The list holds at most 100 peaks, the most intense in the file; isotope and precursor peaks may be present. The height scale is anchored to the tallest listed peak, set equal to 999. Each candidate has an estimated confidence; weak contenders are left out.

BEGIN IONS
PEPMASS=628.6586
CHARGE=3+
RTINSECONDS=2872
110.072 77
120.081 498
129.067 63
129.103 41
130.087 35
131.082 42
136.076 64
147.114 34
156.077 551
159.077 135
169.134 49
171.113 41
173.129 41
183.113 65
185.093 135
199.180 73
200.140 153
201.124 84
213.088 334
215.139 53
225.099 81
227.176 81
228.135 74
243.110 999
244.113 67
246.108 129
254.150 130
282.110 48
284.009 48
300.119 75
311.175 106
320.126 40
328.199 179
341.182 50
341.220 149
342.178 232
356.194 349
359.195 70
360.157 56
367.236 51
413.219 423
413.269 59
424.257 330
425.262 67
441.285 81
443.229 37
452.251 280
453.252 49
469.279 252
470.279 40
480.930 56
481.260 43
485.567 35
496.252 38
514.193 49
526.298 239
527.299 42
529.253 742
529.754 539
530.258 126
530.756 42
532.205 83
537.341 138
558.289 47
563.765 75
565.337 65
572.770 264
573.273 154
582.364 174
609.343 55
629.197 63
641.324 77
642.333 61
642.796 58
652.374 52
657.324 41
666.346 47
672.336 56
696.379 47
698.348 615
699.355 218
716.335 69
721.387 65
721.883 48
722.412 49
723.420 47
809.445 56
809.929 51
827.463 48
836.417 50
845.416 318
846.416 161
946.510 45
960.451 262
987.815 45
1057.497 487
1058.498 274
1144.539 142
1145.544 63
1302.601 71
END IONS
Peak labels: 156.08 y1, 342.18 y3, 413.22 y4, 526.30 y5, 641.32 y6, 698.35 y7, 845.42 y8, 960.45 y9, 1057.50 y10, 529.25 y10^2, 1144.54 y11, 572.77 y11^2, 1302.60 y13, 129.07 b2, 243.11 b3, 356.19 b4, 469.28 b5, 582.36 b6, 827.46 b9, 563.77 y11-18^2, 642.80 y13-18^2, 225.10 b3-18, 452.25 b5-17, 565.34 b6-17, 652.37 b7-17, 328.20 a4, 441.29 a5, 131.08 internal SA-28, 159.08 internal SA, 171.11 internal AV, 173.13 internal LS-28, 183.11 internal LS-18, 185.09 internal SP, 199.18 internal LL-28, 200.14 internal NL-28, 201.12 internal LS, 213.09 internal PD, 227.18 internal LL, 228.14 internal NL, 246.11 internal SAS, 282.11 internal SPD-18, 300.12 internal SPD, 320.13 internal DFG, 341.22 internal NLL, 359.20 internal LSAS, 360.16 internal PDF, 532.21 internal PDFGD, 110.07 H immonium, 120.08 F immonium, 244.11 b3 13C, 453.25 b5-17 13C, 470.28 b5 13C, 527.30 y5 13C, 529.75 y10^2 13C, 530.26 y10^2 13C2, 530.76 y10^2 13C3, 573.27 y11^2 13C, 642.33 y6 13C, 699.36 y7 13C, 846.42 y8 13C, 1058.50 y10 13C, 1145.54 y11 13C
Candidate sequences:
* GANLLLSASPDFGDIAVSH [0.99]
Chemical formula: C83H130N22O28
Calculated mass: 1882.9425 Da
Matched intensity: 83%
From protein: Soluble calcium-activated nucleotidase 1 (CANT1, Q8WVQ1)
Protein positions: 316-334
Species: Homo sapiens
Observed mass: 1882.954 Da
Residues the ladder does not order: G1-A2, S7-A8, V17-S18

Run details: Sampled organism(s): Homo sapiens. Spectra were acquired by HCD fragmentation.